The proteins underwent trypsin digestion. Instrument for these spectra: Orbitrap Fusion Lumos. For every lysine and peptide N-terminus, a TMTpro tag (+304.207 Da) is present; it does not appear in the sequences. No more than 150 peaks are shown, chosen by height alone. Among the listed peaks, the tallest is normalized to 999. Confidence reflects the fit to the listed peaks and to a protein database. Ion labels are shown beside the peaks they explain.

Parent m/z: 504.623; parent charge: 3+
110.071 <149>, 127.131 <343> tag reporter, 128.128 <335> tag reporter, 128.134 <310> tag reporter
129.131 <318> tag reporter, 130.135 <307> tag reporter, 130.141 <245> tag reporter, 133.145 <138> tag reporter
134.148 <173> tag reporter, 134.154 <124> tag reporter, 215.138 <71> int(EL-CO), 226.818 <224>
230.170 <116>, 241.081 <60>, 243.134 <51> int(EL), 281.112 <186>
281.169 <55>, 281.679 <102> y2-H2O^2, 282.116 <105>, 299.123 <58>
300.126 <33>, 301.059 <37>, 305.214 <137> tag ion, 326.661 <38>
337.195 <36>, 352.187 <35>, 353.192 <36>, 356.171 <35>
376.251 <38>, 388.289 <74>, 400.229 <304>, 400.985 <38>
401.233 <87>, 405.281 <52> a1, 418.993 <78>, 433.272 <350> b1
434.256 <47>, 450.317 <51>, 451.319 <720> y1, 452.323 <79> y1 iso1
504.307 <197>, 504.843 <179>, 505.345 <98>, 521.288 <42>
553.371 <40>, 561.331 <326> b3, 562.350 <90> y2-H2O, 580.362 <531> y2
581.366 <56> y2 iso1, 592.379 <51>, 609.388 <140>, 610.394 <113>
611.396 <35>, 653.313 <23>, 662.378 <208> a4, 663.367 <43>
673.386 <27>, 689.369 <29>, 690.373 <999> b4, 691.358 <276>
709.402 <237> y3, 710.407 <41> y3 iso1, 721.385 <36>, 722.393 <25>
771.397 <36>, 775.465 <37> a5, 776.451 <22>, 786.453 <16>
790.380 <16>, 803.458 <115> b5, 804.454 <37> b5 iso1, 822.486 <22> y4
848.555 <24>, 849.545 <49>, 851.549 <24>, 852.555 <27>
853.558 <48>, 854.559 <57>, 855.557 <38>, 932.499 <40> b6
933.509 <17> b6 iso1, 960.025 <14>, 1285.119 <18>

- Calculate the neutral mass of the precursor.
  M = (m/z − 1.00728) × 3 = 1510.847 Da.

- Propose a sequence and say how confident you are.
  QAGELQ[Deamidated]EK (0.99)